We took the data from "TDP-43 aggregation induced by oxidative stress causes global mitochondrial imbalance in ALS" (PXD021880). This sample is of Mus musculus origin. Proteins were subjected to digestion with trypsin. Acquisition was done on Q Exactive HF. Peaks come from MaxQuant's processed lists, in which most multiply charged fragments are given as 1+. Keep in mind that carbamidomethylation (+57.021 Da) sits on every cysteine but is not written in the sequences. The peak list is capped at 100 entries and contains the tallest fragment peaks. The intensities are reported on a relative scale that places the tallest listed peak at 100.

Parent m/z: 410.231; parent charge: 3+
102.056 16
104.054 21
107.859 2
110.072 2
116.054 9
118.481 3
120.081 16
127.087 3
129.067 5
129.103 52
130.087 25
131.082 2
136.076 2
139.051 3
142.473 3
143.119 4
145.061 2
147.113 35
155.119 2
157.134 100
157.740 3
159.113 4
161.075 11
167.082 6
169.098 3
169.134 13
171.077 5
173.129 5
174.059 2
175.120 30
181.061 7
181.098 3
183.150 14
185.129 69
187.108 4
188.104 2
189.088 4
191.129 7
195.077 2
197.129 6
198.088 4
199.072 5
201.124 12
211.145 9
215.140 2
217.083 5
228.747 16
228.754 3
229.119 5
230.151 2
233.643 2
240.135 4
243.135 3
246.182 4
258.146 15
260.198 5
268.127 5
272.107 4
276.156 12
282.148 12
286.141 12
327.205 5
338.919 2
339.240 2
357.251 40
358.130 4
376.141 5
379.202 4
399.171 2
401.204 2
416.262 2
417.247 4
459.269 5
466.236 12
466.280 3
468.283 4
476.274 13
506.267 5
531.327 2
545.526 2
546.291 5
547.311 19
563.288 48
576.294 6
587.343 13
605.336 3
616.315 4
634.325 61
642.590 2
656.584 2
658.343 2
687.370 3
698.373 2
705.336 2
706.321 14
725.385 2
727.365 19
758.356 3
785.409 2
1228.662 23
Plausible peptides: {"KTPVSETEPLK": "good, 90%"}
Formula: C54H93N13O19
Bonds covered: 6 of 10
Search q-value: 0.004
From protein: Proliferation marker protein Ki-67 (Mki67, E9PVX6)
Stretches of unproven order: K1-T2, V4-E6, T7-E8
Labelled peaks: 102.056 imm E, 129.103 y(1)-H2O+, 130.087 y(1)-NH3+, 147.113 y(1)+, 230.151 b(2)+, 260.198 y(2)+, 327.205 b(3)+, 339.240 y(3)-H2O+, 357.251 y(3)+, 468.283 y(4)-H2O+, 587.343 y(5)+, 698.373 y(6)-H2O+, 725.385 b(7)-H2O+, 785.409 y(7)-H2O+